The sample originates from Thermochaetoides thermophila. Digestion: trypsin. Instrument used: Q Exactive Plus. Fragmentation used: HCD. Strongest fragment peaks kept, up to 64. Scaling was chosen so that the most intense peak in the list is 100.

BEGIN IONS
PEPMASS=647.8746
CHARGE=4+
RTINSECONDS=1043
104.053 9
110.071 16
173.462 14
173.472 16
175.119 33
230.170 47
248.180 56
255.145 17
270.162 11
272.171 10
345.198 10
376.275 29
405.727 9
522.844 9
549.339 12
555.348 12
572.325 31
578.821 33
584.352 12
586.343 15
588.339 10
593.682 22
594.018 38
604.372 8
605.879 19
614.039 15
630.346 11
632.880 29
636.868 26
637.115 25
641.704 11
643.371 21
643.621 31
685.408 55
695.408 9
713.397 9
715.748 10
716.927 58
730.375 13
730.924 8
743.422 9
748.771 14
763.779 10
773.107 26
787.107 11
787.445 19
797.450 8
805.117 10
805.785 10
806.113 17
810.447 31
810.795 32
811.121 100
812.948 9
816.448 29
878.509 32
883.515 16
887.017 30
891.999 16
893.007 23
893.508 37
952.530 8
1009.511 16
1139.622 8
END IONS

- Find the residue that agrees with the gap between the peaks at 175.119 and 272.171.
  The residue mass of proline (P) is 97.053, which matches the gap of 97.052.

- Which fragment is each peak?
  175.119	y1 +R
272.171	y2 +P
713.397	y7
810.447	y8 +P
405.727	y8^2+
584.352	y9^2+ +K(tmt)
632.880	y10^2+ +P
716.927	y12^2+ +PA
887.017	y15^2+ +PSR
952.530	y16^2+ +M
748.771	y19^3+ +LNL
345.198	b1 +(tmt)-D
572.325	b3 +LN
685.408	b4 +L
816.448	b5 +M
578.821	b8^2+ +PSR
593.682	b12^3+
715.748	b16^3+
773.107	b18^3+ +TA
255.145	y2-NH3
878.509	y15-NH3^2+
643.371	precursor-H2O^4+
643.621	precursor-NH3^4+
104.053	immonium M
230.170	whole tag
594.018	b12^3+ isotope

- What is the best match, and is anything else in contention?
  (tmt)-DLNLMPSRPAPK(tmt)PPTATAPR - 99%

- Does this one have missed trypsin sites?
  Missed cleavages: none.

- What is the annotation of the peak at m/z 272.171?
  The peak at m/z 272.171 is y2: the last 2 residues (PR), charge 1+.